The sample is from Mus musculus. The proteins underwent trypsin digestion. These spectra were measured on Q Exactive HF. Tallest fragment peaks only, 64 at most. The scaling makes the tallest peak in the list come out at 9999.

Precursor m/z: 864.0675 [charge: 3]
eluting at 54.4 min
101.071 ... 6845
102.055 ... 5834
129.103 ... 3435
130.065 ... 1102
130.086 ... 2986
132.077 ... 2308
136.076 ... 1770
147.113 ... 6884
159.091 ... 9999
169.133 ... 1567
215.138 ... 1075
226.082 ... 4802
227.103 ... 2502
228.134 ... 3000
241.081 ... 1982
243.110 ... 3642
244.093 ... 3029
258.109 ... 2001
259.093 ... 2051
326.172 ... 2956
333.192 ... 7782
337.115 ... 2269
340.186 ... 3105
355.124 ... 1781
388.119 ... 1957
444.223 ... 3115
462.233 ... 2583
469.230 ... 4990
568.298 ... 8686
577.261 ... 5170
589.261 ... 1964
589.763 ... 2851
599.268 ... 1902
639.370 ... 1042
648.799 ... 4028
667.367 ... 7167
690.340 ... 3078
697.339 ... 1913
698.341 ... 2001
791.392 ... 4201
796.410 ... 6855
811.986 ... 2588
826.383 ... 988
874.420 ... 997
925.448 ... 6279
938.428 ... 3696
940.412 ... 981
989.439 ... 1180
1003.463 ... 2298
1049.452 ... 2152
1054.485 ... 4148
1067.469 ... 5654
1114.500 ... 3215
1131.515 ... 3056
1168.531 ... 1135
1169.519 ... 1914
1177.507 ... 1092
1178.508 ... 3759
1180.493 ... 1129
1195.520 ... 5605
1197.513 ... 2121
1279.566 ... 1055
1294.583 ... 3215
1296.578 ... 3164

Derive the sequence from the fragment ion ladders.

The precursor ion at m/z 864.0675 carries charge 3+, so its neutral mass is 2589.181 Da.

y ladder as read from the C-terminus, with water plus a proton (19.018) as the base:
y1 147.113: +128.095 = K
y2 333.192: +186.079 = W
y3 462.233: +129.041 = E
y4 577.261: +115.028 = D
y5 690.340: +113.079 = L/I
y6 791.392: +101.052 = T
y7 938.428: +147.036 = M(+15.99)
y8 1067.469: +129.041 = E
y9 1195.520: +128.051 = Q
y10 1294.583: +99.063 = V
MH+ minus the last y ion: 1295.60 = an unread stretch

The b series is read from the N-terminus and starts from a proton (1.007):
b ion 326.172: +325.165 = an unread stretch
b ion 568.298: +242.126 = a gap, perhaps E + L/I, or K + N
b ion 667.367: +99.069 = V
b ion 796.410: +129.043 = E
b ion 925.448: +129.038 = E
b ion 1054.485: +129.037 = E
b ion 1168.531: +114.046 = N
b ion 1296.578: +128.047 = Q

Combined: [325.165][242.126]VEEENQVQEM(ox)TLDEWK. These steps give only the mass of each gap. Leu and Ile weigh the same, so both are written L.

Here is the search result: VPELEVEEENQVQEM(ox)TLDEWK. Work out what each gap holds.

Gap 325.165 -> VPE (325.164)
Gap 242.126 -> LE (242.127)
Its calculated mass is 2589.179 Da, and the precursor gives 2589.181.

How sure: confident
Peak annotations: 101.07 immonium Q; 102.06 immonium E; 129.10 y(1)-H2O; 130.09 y(1)-NH3; 147.11 y(1); 159.09 immonium W; 169.13 a(2); 215.14 int TL; 226.08 int EN-H2O; 227.10 int PE; 228.13 int QV; 241.08 int EE-H2O; 243.11 int NQ; 244.09 int EN; 258.11 int QE; 259.09 int EE; 326.17 b(3); 333.19 y(2); 340.19 int PEL; 444.22 y(3)-H2O; 462.23 y(3); 469.23 int PELE; 568.30 b(5); 577.26 y(4); 589.26 y(9)-H2O(2+); 589.76 y(9)-NH3(2+); 639.37 a(6); 667.37 b(6); 690.34 y(5); 697.34 int PELEVE; 791.39 y(6); 796.41 b(7); 925.45 b(8); 938.43 y(7); 1049.45 y(8)-H2O; 1054.49 b(9); 1067.47 y(8); 1168.53 b(10); 1177.51 y(9)-H2O; 1178.51 y(9)-NH3; 1195.52 y(9); 1197.51 y(19)(2+); 1279.57 b(11)-NH3; 1294.58 y(10); 1296.58 b(11)